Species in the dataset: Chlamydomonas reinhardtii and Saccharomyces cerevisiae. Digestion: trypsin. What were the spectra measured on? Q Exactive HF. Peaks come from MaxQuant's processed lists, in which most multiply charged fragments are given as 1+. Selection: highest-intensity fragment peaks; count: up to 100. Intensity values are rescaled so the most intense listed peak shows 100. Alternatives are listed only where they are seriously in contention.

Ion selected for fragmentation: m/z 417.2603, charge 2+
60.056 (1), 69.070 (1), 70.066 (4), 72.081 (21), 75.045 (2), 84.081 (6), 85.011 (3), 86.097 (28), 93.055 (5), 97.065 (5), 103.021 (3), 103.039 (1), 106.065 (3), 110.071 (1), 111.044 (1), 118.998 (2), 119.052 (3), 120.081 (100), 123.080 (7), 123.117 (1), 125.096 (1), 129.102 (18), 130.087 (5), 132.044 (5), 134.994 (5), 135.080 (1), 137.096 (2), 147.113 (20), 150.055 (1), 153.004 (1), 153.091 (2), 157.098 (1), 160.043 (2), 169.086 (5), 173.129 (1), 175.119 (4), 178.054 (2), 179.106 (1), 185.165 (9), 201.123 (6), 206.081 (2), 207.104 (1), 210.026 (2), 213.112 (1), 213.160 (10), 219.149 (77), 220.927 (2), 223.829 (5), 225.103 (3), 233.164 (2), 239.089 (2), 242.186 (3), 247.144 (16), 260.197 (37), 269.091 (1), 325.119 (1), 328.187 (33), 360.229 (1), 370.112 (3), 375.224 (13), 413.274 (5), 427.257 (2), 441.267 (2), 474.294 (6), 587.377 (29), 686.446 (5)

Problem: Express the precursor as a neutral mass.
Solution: The m/z less the proton mass (1.00728), all multiplied by 2, is 832.506 Da.

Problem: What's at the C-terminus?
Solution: Lysine (K)

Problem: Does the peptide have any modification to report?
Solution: Nope.

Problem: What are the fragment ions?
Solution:
| m/z | ion |
|---|---|
| 147.113 | y1 |
| 260.197 | y2 |
| 375.224 | y3 |
| 474.294 | y4 |
| 587.377 | y5 |
| 686.446 | y6 |
| 247.144 | b2 |
| 360.229 | b3 |
| 129.102 | y1-H2O |
| 130.087 | y1-NH3 |
| 242.186 | y2-H2O |
| 219.149 | a2 |
| 185.165 | int(VL-CO) |
| 213.160 | int(VL) |
| 328.187 | int(LVD) |
| 427.257 | int(VLVD) |
| 72.081 | imm. V |
| 84.081 | imm. K-NH3 |
| 86.097 | imm. L/I |
| 120.081 | imm. F |

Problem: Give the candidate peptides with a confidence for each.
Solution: {"FVLVDIK": "very strong"}

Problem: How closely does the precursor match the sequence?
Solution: m/z (calc) = 417.2602; error = +0.2 ppm.